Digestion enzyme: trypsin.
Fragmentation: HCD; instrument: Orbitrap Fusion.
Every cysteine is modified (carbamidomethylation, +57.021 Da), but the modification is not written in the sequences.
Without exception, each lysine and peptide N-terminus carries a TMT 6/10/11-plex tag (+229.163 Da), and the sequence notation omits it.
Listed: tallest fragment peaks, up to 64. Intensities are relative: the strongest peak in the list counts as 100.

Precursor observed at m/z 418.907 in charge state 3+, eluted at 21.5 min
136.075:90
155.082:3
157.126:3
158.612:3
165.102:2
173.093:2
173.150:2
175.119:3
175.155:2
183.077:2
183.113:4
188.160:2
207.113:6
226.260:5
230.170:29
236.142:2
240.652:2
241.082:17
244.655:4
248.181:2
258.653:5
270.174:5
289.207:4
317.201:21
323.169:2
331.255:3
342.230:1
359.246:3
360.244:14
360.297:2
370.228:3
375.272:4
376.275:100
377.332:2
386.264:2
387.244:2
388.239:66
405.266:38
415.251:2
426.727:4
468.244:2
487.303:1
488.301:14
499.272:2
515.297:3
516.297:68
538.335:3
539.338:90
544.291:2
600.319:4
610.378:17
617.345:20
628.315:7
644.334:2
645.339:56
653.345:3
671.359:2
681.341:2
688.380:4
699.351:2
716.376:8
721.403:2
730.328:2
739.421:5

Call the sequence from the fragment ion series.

Converting the precursor at m/z 418.907 (3+) to neutral mass gives 1253.699 Da.

y ions read from the C-terminal end; the starting point is water plus a proton (19.018):
y1 376.275: +357.257 = K(+229.16)
y2 539.338: +163.063 = Y
y3 610.378: +71.040 = A
y4 739.421: +129.043 = E
Step from the last y ion to MH+: 515.29 = a stretch of undetermined residues

b-ion series, N-terminus onward, starting at 1.007 (a proton):
b1 317.201: +316.194 = S with the terminal +229.16
b2 388.239: +71.038 = A
b3 516.297: +128.058 = Q
b4 645.339: +129.042 = E
b5 716.376: +71.037 = A
Subtract the last b ion from the whole peptide (MH+, less water): 520.32 = possibly K(+229.16) + Y (order not shown)

Sequence matched: SAQEAYK (theoretical mass 1253.702 Da).

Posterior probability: 0.99
Assignments: immonium Y = 136.075 | whole tag = 230.170 | y2^2 = 270.174 | a1 = 289.207 | b1 = 317.201 | y1-NH3 = 359.246 | a2 = 360.244 | b2-H2O = 370.228 | y1 = 376.275 | b2 = 388.239 | a3 = 488.301 | b3-NH3 = 499.272 | b3 = 516.297 | y2 = 539.338 | y3 = 610.378 | a4 = 617.345 | b4-NH3 = 628.315 | b4 = 645.339 | a5 = 688.380 | b5-NH3 = 699.351 | b5 = 716.376 | y4-H2O = 721.403 | y4 = 739.421